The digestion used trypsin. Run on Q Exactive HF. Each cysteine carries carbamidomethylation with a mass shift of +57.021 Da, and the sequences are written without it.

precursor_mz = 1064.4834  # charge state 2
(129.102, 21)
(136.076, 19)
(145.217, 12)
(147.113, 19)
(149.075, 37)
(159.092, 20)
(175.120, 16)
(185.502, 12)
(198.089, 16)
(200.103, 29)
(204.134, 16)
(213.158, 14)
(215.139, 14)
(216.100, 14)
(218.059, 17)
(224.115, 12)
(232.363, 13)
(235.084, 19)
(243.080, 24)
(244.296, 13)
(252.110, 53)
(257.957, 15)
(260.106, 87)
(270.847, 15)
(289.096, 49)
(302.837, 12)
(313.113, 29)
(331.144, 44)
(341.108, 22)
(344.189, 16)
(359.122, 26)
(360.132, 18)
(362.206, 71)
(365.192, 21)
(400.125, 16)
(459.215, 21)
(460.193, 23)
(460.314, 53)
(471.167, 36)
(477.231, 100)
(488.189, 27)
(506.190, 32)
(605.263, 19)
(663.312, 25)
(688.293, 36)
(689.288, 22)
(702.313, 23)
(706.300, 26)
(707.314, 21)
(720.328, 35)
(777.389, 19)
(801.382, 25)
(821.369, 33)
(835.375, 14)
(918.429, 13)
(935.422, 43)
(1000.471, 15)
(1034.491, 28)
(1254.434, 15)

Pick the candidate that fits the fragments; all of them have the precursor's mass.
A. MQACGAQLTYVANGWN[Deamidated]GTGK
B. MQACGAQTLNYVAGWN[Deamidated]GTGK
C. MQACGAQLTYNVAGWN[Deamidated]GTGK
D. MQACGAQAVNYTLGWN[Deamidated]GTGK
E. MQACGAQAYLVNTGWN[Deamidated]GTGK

E, that is, MQACGAQAYLVNTGWN[Deamidated]GTGK. The number of matched b and y ions is 8 for A, 8 for B, 8 for C, 8 for D and 11 for E.

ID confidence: 99%
Fragment annotation:
y1: 147.113
y2: 204.134
y4: 362.206
y5: 477.231
y6: 663.312
y7: 720.328
y8: 821.369
y9: 935.422
y10: 1034.491
b2: 260.106
b3: 331.144
y1-H2O: 129.102
y4-H2O: 344.189
y5-H2O: 459.215
y7-H2O: 702.313
b2-NH3: 243.080
int. NT-H2O: 198.089
int. QA: 200.103
int. LV: 213.158
int. NT: 216.100
int. CG: 218.059
int. ACG: 289.096
int. QAC: 360.132
immonium Y: 136.076
immonium W: 159.092